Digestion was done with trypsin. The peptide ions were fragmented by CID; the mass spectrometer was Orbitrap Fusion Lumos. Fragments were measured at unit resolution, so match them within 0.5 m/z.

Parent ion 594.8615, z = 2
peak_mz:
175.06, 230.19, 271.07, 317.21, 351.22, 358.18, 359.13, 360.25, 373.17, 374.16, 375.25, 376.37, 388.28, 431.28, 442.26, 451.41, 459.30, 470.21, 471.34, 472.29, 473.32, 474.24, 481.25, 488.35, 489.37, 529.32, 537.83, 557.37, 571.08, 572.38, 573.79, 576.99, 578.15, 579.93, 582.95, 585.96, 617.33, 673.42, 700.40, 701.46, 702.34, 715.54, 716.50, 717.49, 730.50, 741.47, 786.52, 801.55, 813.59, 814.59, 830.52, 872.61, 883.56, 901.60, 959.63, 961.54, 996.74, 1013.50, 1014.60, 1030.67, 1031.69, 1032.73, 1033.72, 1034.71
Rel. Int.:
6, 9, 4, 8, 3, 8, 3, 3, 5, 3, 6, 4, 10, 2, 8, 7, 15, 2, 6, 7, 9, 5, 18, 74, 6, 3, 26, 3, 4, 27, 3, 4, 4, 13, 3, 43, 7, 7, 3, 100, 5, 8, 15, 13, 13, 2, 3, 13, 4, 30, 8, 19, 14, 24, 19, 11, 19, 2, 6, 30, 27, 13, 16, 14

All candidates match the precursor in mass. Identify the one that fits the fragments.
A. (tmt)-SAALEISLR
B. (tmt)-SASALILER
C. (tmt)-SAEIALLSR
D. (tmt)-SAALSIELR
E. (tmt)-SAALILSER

Selected: A, (tmt)-SAALEISLR.

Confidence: 0.99
Peak assignments:
| m/z | ion |
|---|---|
| 175.06 | y1 |
| 317.21 | b1 |
| 358.18 | y3-NH3 |
| 375.25 | y3 |
| 388.28 | b2 |
| 431.28 | a3 |
| 459.30 | b3 |
| 471.34 | y4-NH3 |
| 488.35 | y4 |
| 489.37 | y4 13C |
| 572.38 | b4 |
| 585.96 | parent-H2O²⁺ |
| 617.33 | y5 |
| 673.42 | a5 |
| 701.46 | b5 |
| 702.34 | b5 13C |
| 730.50 | y6 |
| 786.52 | a6 |
| 801.55 | y7 |
| 814.59 | b6 |
| 872.61 | y8 |
| 883.56 | b7-H2O |
| 901.60 | b7 |
| 1014.60 | b8 |